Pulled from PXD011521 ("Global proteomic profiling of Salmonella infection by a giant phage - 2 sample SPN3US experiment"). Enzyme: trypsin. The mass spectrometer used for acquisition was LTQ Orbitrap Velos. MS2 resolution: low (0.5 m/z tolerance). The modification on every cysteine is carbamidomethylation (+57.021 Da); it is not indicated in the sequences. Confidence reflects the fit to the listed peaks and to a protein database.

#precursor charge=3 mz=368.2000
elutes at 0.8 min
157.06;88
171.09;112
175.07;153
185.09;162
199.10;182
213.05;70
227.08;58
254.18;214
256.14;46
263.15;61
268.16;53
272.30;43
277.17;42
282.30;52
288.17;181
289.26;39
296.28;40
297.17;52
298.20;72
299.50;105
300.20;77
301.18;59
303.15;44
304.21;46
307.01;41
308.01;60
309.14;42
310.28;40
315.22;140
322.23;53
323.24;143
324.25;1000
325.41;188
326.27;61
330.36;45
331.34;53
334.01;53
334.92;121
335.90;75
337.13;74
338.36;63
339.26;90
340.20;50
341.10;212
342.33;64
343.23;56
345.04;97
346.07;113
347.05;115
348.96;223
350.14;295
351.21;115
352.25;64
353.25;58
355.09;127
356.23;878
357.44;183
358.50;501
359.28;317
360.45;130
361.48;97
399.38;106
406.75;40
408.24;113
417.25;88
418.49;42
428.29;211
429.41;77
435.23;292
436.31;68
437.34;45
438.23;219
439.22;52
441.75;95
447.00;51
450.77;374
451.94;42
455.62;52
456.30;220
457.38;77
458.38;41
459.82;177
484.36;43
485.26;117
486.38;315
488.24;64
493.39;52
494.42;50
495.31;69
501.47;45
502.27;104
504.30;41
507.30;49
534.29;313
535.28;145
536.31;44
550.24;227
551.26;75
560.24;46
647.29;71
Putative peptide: IALASPDM[+15.9949]IR
Assignment confidence: 0.99
Other possibilities: n/a
Theoretical neutral mass: 1101.5852 Da
Error: -6.4 ppm
Explained intensity: 30%
Measured neutral mass: 1101.578 Da
Explained peaks: 175.07 is y1; 288.17 is y2; 435.23 is y3; 550.24 is y4; 647.29 is y5; 324.25 is y5++; 459.82 is y8++; 185.09 is b2; 298.20 is b3; 456.30 is b5; 334.92 is b7++; 408.24 is b8++; 417.25 is y3-H2O; 486.38 is y9-H2O++; 438.23 is b5-H2O; 157.06 is y1-H2O or a2; 436.31 is y3 isotope; 439.22 is b5-H2O isotope; 457.38 is b5 isotope; 551.26 is y4 isotope